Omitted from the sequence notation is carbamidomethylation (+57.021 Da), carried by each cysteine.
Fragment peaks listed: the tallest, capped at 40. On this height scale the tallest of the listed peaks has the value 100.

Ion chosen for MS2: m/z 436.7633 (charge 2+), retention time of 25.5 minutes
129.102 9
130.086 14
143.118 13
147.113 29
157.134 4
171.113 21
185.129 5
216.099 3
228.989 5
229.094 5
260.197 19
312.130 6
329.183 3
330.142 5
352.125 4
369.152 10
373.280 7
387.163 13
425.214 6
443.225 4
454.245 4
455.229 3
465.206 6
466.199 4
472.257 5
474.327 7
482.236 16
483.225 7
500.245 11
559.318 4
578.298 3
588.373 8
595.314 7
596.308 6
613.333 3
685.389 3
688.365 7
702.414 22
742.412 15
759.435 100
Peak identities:
- y1-H2O, 129.102
- y1-NH3, 130.086
- a2, 143.118
- y1, 147.113
- b2, 171.113
- NT internal, 216.099
- NN internal, 229.094
- y2, 260.197
- NNT-H2O internal, 312.130
- NTI internal, 329.183
- NNT internal, 330.142
- y3, 373.280
- GNNT internal, 387.163
- NNTI internal, 443.225
- y4, 474.327
- b5-H2O, 482.236
- b5, 500.245
- y5, 588.373
- b6-H2O, 595.314
- b6-NH3, 596.308
- b6, 613.333
- y6-NH3, 685.389
- y6, 702.414
- y7-NH3, 742.412
- y7, 759.435
Best candidate: LGNNTIIK (prob. 99%)
Mods: none; Elemental formula: C38H69N11O12; Precursor error: -0.8 ppm; Neutral mass: 871.512 Da; Order not shown by the fragments: none

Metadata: The sample: organism: Metallosphaera javensis; material: whole cells; treatment: none (host monoculture). enzyme=trypsin. Acquisition: HCD on Orbitrap Exploris 480.